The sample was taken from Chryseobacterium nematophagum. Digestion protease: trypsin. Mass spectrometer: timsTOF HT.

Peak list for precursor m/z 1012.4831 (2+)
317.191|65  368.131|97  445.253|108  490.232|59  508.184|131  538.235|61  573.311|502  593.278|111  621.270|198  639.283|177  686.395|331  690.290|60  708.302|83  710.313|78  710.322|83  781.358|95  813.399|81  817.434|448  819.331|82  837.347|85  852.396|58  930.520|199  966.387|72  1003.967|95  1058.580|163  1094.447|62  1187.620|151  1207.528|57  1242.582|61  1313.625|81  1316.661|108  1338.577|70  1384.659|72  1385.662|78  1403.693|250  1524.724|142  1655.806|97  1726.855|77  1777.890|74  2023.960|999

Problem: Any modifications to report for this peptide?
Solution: No, none to report.

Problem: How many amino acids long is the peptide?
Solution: The peptide has 17 residues.

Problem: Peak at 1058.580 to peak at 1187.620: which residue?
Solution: The difference is 129.040, which corresponds to glutamate (E), residue mass 129.043.

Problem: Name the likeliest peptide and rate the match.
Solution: MDFNLSEEQLMIQQAAR (firm, 99%)

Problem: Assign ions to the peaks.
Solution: y3+ at 317.191; y4+ at 445.253; int(DFNL) at 490.232; b4+ at 508.184; y5+ at 573.311; a5+ at 593.278; b5+ at 621.270; y6+ at 686.395; b6-H2O+ at 690.290; b6+ at 708.302; y7+ at 817.434; b7-H2O+ at 819.331; b7+ at 837.347; y8+ at 930.520; b8+ at 966.387; precursor-NH3++ at 1003.967; y9+ at 1058.580; b9+ at 1094.447; y10+ at 1187.620; b10+ at 1207.528; y11+ at 1316.661; b11+ at 1338.577; y12+ at 1403.693; y15+ at 1777.890; precursor+ at 2023.960

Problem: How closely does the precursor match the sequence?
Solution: +0.7 ppm, based on a calculated m/z of 1012.4824.

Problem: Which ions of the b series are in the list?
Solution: b4, b5, b6, b7, b8, b9, b10 and b11.